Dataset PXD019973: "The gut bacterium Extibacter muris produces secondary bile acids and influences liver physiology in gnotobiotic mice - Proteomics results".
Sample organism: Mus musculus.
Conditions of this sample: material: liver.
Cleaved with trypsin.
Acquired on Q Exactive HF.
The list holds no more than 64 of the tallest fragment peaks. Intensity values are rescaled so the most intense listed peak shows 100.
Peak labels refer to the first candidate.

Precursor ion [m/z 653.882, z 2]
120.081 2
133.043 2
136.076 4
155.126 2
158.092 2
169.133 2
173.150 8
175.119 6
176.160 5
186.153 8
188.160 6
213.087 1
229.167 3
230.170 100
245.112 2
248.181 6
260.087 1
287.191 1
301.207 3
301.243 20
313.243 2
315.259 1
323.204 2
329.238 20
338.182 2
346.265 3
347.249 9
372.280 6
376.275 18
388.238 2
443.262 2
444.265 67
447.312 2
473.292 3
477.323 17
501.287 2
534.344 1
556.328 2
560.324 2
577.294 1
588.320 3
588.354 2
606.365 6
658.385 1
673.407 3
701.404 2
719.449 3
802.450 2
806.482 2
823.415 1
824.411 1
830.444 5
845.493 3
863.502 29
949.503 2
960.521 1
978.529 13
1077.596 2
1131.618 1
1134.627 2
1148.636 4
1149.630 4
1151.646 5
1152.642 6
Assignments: 376.275 [y1], 477.323 [y2], 606.365 [y3], 719.449 [y4], 806.482 [y5], 863.502 [y6], 978.529 [y7], 329.238 [b1], 444.265 [b2], 501.287 [b3], 588.320 [b4], 701.404 [b5], 830.444 [b6], 588.354 [y3-H2O], 845.493 [y6-H2O], 960.521 [y7-H2O], 301.243 [a1], 473.292 [a3], 560.324 [a4], 673.407 [a5], 802.450 [a6], 260.087 [N(deam)GS internal], 230.170 [intact tag]
Ranked matches:
- (tmt)-VN(deam)GSLETK(tmt) (confident, 99%)
PTMs: a TMT 6/10/11-plex tag on the N-terminus, deamidation on N2 and a TMT 6/10/11-plex tag on K8
Elemental formula: C51[13C]8H101N11[15N]2O19
Monoisotopic mass: 1305.7546 Da
Bonds covered: 7 of 7
Taxon: Mus musculus
Measured neutral mass: 1305.749 Da